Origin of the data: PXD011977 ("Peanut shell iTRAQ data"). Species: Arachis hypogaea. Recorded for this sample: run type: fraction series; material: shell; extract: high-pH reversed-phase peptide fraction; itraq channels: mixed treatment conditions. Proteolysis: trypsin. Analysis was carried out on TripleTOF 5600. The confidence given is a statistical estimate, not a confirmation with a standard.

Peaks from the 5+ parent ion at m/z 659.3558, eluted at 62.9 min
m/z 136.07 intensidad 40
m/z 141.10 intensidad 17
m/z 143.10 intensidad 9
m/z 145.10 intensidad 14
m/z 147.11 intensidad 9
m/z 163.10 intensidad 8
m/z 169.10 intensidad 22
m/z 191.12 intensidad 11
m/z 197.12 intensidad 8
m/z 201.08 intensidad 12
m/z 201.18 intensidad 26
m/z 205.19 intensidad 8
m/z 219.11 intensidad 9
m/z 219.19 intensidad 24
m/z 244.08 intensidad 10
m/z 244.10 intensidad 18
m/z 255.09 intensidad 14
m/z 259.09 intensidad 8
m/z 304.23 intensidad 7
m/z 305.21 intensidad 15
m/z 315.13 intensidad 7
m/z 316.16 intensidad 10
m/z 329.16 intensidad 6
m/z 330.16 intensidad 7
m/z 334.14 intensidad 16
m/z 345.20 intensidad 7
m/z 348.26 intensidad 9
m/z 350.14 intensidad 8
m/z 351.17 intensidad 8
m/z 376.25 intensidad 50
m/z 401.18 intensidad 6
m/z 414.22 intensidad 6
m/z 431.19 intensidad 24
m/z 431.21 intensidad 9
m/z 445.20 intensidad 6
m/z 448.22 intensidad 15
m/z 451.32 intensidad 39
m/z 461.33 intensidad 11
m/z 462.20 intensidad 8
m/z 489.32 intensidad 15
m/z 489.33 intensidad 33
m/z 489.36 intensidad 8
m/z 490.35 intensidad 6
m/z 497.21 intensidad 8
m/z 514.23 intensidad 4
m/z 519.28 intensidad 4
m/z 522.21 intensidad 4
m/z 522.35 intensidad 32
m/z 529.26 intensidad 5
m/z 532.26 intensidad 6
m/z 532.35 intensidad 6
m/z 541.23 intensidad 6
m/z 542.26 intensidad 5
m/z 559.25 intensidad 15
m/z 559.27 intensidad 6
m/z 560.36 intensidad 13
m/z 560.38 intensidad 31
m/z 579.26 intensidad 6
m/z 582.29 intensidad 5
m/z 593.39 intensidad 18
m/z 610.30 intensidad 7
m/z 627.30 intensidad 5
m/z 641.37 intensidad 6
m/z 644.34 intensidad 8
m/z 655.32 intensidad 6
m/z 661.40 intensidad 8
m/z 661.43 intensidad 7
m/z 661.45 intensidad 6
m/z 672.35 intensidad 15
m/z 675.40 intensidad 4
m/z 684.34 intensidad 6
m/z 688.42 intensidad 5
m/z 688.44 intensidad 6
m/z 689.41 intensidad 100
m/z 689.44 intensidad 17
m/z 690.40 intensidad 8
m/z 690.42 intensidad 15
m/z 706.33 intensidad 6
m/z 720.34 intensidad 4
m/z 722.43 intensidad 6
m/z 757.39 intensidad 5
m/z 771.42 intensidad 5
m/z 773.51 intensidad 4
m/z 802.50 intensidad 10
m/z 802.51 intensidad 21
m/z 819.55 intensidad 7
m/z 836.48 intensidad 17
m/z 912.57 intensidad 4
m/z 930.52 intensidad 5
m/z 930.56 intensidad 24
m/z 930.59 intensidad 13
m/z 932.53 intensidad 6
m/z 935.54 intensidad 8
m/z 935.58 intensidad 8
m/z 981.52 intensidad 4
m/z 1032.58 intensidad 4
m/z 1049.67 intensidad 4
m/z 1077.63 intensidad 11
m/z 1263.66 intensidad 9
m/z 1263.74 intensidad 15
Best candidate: [+304.2054]-AIAEIQFADYIFPAFDQIVNEAAK[+304.2054]
Reliability: 99%
Mass error: -6.5 ppm | Explained intensity: 45% | Bonds covered: 13 of 23 | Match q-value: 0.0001 | Taxon: Arachis hypogaea | Neutral mass: 3291.743 Da | Order not fixed by the main ion series: A8-I18
Matched peaks: 136.07 -> imm(Y), 305.21 -> whole tag, 315.13 -> int. NEA, 316.16 -> int. FPA, 334.14 -> int. FAD, 348.26 -> a1, 350.14 -> int. ADY, 376.25 -> b1, 431.19 -> int. PAFD, 451.32 -> y1, 461.33 -> a2, 462.20 -> int. QFAD, 489.33 -> b2, 522.35 -> y2, 559.25 -> int. PAFDQ, 560.38 -> b3, 593.39 -> y3, 689.41 -> b4, 722.43 -> y4, 802.50 -> b5, 836.48 -> y5, 930.56 -> b6, 935.54 -> y6, 1077.63 -> b7